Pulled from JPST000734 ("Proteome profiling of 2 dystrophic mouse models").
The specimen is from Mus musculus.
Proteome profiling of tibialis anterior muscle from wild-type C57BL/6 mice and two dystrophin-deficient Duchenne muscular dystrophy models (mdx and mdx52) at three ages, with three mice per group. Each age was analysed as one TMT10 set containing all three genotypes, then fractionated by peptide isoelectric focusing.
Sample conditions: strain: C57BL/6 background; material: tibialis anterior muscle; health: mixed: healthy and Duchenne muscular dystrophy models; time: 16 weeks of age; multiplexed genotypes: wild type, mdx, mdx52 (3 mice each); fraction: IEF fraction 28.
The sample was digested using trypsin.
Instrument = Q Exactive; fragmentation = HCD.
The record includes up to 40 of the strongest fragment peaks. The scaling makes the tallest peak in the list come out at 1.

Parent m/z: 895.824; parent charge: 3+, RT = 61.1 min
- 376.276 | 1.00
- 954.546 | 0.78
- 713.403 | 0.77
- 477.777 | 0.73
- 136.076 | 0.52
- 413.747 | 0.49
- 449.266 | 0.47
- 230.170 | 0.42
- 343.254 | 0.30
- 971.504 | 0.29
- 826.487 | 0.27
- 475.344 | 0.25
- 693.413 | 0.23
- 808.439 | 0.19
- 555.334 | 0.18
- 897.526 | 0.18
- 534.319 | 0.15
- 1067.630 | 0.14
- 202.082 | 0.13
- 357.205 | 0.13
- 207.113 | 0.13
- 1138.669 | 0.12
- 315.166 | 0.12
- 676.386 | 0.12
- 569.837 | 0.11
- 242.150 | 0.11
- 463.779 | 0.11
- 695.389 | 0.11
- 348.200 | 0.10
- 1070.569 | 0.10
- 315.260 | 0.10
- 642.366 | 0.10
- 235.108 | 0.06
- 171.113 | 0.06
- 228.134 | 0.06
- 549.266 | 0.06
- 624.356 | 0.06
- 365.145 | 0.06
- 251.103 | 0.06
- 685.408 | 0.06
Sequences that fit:
* (tmt)-LPDSALAGLAYSNLVYDW(diox)VK(tmt) (0.90)
Modified residues: a TMT 6/10/11-plex tag on the N-terminus, dioxidation on W18 and a TMT 6/10/11-plex tag on K20 | Formula: C119[13C]8H195N25[15N]2O36 | Calculated monoisotopic mass: 2684.4467 Da | Matched intensity: 75% | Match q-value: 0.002 | Source protein: Protein-cysteine N-palmitoyltransferase HHAT-like protein (Hhatl, Q9D1G3) | Protein's organism: Mus musculus | Precursor neutral mass: 2684.450 Da | Residues whose order the peaks leave open: P2-D3, Y11-L14
Peak assignments:
- 376.276 | 1.00 <y1>
- 954.546 | 0.78 <b8>
- 713.403 | 0.77 <b5>
- 477.777 | 0.73 <?>
- 136.076 | 0.52 <imm. Y>
- 413.747 | 0.49 <?>
- 449.266 | 0.47 <?>
- 230.170 | 0.42 <cleaved tag>
- 343.254 | 0.30 <b1>
- 971.504 | 0.29 <y5>
- 826.487 | 0.27 <b6>
- 475.344 | 0.25 <y2>
- 693.413 | 0.23 <y3>
- 808.439 | 0.19 <y4>
- 555.334 | 0.18 <b3>
- 897.526 | 0.18 <b7>
- 534.319 | 0.15 <?>
- 1067.630 | 0.14 <b9>
- 202.082 | 0.13 <int(SN)>
- 357.205 | 0.13 <?>
- 207.113 | 0.13 <int(AY-CO)>
- 1138.669 | 0.12 <b10>
- 315.166 | 0.12 <int(SNL)>
- 676.386 | 0.12 <y3-NH3>
- 569.837 | 0.11 <?>
- 242.150 | 0.11 <int(LAG)>
- 463.779 | 0.11 <?>
- 695.389 | 0.11 <b5-H2O>
- 348.200 | 0.10 <?>
- 1070.569 | 0.10 <y6>
- 315.260 | 0.10 <a1>
- 642.366 | 0.10 <b4>
- 235.108 | 0.06 <int(AY)>
- 171.113 | 0.06 <int(GL)>
- 228.134 | 0.06 <int(NL)>
- 549.266 | 0.06 <?>
- 624.356 | 0.06 <b4-H2O>
- 365.145 | 0.06 <int(YSN)>
- 251.103 | 0.06 <int(YS)>
- 685.408 | 0.06 <a5>